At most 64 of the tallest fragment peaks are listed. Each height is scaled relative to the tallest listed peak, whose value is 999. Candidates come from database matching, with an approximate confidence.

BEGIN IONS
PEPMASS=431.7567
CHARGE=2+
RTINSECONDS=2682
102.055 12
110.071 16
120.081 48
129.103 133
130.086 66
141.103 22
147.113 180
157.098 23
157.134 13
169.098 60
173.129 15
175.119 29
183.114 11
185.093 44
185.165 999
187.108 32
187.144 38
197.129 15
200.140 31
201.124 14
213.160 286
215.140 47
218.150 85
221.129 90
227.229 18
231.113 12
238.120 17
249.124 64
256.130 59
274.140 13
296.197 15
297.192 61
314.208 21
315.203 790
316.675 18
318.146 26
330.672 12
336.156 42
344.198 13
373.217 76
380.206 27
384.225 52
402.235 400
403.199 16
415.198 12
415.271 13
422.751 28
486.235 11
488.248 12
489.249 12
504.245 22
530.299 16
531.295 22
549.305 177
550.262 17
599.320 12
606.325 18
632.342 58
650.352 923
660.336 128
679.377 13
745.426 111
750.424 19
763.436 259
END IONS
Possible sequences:
* VLTFSPAK (high, 99%)
Mods: none | Theoretical neutral mass: 861.4960 Da | Mass error: +3.3 ppm | Bond coverage: 7 of 7 | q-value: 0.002 | Source protein: Elongation factor 1-alpha (eef1a1l3, Q7ZWA1) | Taxon: Danio rerio
Labelled peaks: 120.081 = imm. F; 129.103 = y1-H2O; 130.086 = y1-NH3; 141.103 = int. PA-CO; 147.113 = y1; 157.098 = int. SP-CO; 169.098 = int. PA; 185.093 = int. SP; 185.165 = a2; 187.144 = int. LT-CO; 197.129 = int. LT-H2O; 200.140 = y2-H2O; 201.124 = y2-NH3; 213.160 = b2; 215.140 = int. LT; 218.150 = y2; 221.129 = int. TF-CO; 231.113 = int. TF-H2O; 238.120 = int. SPA-H2O; 249.124 = int. TF; 256.130 = int. SPA; 296.197 = b3-H2O; 297.192 = y3-H2O; 314.208 = b3; 315.203 = y3; 316.675 = y6-H2O++; 318.146 = int. TFS-H2O; 336.156 = int. TFS; 373.217 = y7-H2O++; 384.225 = y4-H2O; 402.235 = y4; 403.199 = int. FSPA; 422.751 = parent-H2O++; 530.299 = b5-H2O; 531.295 = y5-H2O; 549.305 = y5; 632.342 = y6-H2O; 650.352 = y6; 745.426 = y7-H2O; 763.436 = y7

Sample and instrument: Organism of origin: Danio rerio. Enzyme: trypsin. Acquired with HCD fragmentation.